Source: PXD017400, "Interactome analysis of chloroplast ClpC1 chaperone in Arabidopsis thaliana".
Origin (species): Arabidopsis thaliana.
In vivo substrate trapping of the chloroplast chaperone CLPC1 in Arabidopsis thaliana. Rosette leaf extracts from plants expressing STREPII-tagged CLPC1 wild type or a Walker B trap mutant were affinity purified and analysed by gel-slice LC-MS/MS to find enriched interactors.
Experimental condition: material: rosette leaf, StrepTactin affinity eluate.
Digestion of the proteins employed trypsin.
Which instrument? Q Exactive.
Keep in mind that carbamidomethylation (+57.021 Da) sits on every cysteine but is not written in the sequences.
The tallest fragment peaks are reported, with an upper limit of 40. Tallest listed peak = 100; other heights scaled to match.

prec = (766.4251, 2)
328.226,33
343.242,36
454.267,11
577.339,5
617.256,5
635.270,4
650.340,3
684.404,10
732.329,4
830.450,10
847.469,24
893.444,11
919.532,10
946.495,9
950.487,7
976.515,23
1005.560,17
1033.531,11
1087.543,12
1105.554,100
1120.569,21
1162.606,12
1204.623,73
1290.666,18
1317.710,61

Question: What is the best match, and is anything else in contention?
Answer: TILVEEYNVQPVK, probability 0.99

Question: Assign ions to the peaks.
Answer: [(684.404, "y6"), (847.469, "y7"), (976.515, "y8"), (1105.554, "y9"), (1204.623, "y10"), (1317.710, "y11"), (328.226, "b3"), (454.267, "y4-17"), (830.450, "y7-17"), (1087.543, "y9-18")]

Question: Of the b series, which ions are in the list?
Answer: b3.

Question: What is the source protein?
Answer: Serine/threonine-protein phosphatase PP2A-5 catalytic subunit (PP2A5, O04951), residues 35 to 47.

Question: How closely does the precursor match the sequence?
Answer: The error is +4.1 ppm, given a calculated m/z of 766.4220.